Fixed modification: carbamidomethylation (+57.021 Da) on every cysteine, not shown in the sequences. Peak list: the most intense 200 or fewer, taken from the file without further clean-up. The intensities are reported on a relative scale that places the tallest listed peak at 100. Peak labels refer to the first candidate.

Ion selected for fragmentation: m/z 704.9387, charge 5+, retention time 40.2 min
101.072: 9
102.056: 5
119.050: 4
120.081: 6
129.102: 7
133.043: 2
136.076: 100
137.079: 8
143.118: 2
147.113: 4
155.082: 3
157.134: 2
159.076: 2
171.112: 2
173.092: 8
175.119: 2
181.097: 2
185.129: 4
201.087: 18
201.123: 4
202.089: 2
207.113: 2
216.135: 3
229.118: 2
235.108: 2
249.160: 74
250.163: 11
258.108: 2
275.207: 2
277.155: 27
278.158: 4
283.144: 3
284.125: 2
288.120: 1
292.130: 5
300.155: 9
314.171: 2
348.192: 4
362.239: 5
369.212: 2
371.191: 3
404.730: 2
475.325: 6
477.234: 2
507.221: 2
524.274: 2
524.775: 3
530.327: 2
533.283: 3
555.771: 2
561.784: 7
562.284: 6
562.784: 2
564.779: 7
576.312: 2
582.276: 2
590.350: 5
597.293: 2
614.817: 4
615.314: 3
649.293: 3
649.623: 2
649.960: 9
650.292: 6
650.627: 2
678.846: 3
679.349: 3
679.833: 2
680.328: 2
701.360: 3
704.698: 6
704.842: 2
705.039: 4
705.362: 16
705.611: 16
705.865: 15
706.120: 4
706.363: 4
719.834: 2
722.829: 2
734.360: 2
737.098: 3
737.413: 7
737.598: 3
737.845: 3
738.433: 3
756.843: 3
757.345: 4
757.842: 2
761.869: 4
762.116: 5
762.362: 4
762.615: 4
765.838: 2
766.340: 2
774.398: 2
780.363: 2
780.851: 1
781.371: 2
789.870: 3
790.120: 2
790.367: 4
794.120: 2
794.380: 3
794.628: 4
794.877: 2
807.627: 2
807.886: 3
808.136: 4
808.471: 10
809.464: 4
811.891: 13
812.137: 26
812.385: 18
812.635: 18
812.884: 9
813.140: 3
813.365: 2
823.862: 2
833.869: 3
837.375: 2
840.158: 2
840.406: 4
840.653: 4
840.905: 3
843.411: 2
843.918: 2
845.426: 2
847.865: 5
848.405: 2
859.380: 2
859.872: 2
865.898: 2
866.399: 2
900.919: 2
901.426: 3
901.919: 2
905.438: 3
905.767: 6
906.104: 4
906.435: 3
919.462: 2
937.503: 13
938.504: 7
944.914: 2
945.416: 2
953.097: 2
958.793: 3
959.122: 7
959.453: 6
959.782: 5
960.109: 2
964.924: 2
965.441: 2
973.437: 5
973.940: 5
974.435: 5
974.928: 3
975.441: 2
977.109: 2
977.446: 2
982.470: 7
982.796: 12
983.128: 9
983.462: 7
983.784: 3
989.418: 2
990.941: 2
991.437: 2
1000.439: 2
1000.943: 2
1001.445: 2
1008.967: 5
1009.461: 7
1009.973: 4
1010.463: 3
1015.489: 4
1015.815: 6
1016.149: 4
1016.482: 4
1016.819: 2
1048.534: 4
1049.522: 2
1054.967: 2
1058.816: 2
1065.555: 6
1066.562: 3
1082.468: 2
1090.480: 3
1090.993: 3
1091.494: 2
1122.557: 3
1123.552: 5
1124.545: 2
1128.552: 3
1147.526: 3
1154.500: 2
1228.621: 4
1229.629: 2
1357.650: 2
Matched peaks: 147.113 -> y1 +K; 275.207 -> y2 +K; 362.239 -> y3 +S; 475.325 -> y4 +I; 590.350 -> y5 +D; 737.413 -> y6 +F; 369.212 -> y6++; 808.471 -> y7 +A; 404.730 -> y7++; 937.503 -> y8 +E; 1065.555 -> y9 +Q; 533.283 -> y9++; 1228.621 -> y10 +Y; 614.817 -> y10++; 678.846 -> y12++ +GA; 843.411 -> y15++ +NSQ; 900.919 -> y16++ +D; 1357.650 -> y24++; 905.438 -> y24+++; 958.793 -> y25+++ +C; 982.470 -> y26+++ +A; 1015.489 -> y27+++ +V; 277.155 -> b2 +YL; 348.192 -> b3 +A; 477.234 -> b4 +E; 576.312 -> b5 +V; 129.102 -> y1-H2O; 1048.534 -> y9-NH3; 524.274 -> y9-H2O++; 524.775 -> y9-NH3++; 734.360 -> y13-NH3++; 249.160 -> a2; 143.118 -> int(VA-CO); 157.134 -> int(LA-CO); 171.112 -> int(VA); 173.092 -> int(AE-CO); 185.129 -> int(LA); 201.087 -> int(AE); 201.123 -> int(IS); 207.113 -> int(AY-CO); 216.135 -> int(SK); 229.118 -> int(EV); 235.108 -> int(AY); 258.108 -> int(QE); 292.130 -> int(YQ); 300.155 -> int(AEV); 314.171 -> int(LAE); 371.191 -> int(AEVA); 101.072 -> imm Q; 102.056 -> imm E; 120.081 -> imm F; 133.043 -> imm C(cam); 136.076 -> imm Y; 137.079 -> imm Y 13C; 202.089 -> int(AE) 13C; 250.163 -> a2 13C; 278.158 -> b2 13C; 615.314 -> y10++ 13C; 679.349 -> y12++ 13C; 843.918 -> y15++ 13C; 901.426 -> y16++ 13C; 905.767 -> y24+++ 13C; 906.104 -> y24+++ 13C2; 906.435 -> y24+++ 13C3; 938.504 -> y8 13C; 959.122 -> y25+++ 13C; 959.453 -> y25+++ 13C2; 959.782 -> y25+++ 13C3; 982.796 -> y26+++ 13C; 983.128 -> y26+++ 13C2; 983.462 -> y26+++ 13C3; 1015.815 -> y27+++ 13C; 1016.149 -> y27+++ 13C2; 1016.482 -> y27+++ 13C3; 1066.562 -> y9 13C; 1229.629 -> y10 13C
Top candidate: YLAEVACGDDRKQTIDNSQGAYQEAFDISKK
Est. probability: 99%
Also possible: none in contention
Modifications: only the fixed ones | Error: -0.1 ppm | Matched intensity: 54% | Bond coverage: 19 of 30 | Neutral mass: 3519.657 Da | Order not fixed by the main ion series: Y1-L2, G8-I15, N17-Q19, G20-A21

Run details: This one is from Homo sapiens. The peptides come from proteins digested with trypsin. For these spectra the fragmentation method was HCD.